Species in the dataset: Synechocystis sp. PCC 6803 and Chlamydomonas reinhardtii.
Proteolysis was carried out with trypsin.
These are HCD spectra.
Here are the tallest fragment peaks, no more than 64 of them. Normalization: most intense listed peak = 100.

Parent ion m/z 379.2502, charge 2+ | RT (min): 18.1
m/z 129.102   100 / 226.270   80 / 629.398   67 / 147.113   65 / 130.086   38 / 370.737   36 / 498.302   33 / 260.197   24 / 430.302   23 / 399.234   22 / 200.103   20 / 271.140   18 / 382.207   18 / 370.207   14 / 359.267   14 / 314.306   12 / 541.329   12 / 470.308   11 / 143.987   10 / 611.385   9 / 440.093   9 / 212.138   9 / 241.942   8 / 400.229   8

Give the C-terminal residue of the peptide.
Lysine, i.e. K.

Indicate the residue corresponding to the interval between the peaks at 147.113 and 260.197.
Peak-to-peak difference 113.084; matches leucine or isoleucine (L/I), residue mass 113.084.

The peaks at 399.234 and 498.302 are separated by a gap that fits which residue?
Peak-to-peak difference 99.068; matches valine (V), residue mass 99.068.

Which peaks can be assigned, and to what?
129.10 (y1-H2O), 130.09 (y1-NH3), 147.11 (y1), 200.10 (int AQ), 260.20 (y2), 271.14 (int AQA), 359.27 (y3), 370.21 (int AQAV), 370.74 (precursor-NH3²⁺), 382.21 (b4-NH3), 399.23 (b4), 430.30 (y4), 470.31 (a5), 498.30 (b5), 541.33 (y5-NH3), 611.39 (b6), 629.40 (y6)

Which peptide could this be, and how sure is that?
KAQAVLK, almost certain

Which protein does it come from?
EF-hand domain-containing protein (CHLRE_01g016300v5, A0A2K3E5V6, Chlamydomonas reinhardtii), residues 66 to 72.